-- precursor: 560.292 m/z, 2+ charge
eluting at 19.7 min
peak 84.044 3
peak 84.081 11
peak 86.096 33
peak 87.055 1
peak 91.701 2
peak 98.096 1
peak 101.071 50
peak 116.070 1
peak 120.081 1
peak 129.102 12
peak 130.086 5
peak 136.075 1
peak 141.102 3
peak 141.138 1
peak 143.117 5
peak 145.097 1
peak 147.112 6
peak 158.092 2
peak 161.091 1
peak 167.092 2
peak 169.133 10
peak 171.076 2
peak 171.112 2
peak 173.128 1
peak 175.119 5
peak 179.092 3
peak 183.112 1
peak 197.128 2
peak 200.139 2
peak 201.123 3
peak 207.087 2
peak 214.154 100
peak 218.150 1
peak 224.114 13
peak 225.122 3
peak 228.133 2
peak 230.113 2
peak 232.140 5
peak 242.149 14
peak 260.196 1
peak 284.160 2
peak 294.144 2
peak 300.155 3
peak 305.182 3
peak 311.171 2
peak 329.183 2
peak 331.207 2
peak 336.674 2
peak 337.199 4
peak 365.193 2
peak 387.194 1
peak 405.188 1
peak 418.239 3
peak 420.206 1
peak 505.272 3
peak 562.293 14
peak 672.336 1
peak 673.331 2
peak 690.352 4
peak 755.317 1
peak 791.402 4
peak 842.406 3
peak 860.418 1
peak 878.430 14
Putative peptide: (cam)-ALSTQGSSVGR
Match probability: 0.65
Close rivals: none of these (0.35)
Observed mass: 1118.569 Da
Assignments: 175.119 -> y1, 232.140 -> y2, 331.207 -> y3, 418.239 -> y4, 505.272 -> y5, 562.293 -> y6, 690.352 -> y7, 791.402 -> y8, 878.430 -> y9, 242.149 -> b2, 329.183 -> b3, 158.092 -> y1-NH3, 672.336 -> y7-H2O, 673.331 -> y7-NH3, 336.674 -> y7-H2O++, 387.194 -> y8-H2O++, 860.418 -> y9-H2O, 311.171 -> b3-H2O, 101.071 -> a1, 214.154 -> a2, 173.128 -> internal-LS-CO, 183.112 -> internal-LS-H2O, 201.123 -> internal-LS, 230.113 -> internal-TQ, 84.044 -> imm. Q-NH3, 86.096 -> imm. L/I

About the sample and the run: Experimental condition: genotype: wild type. The peptides come from proteins digested with trypsin. Ion dissociation was performed by HCD.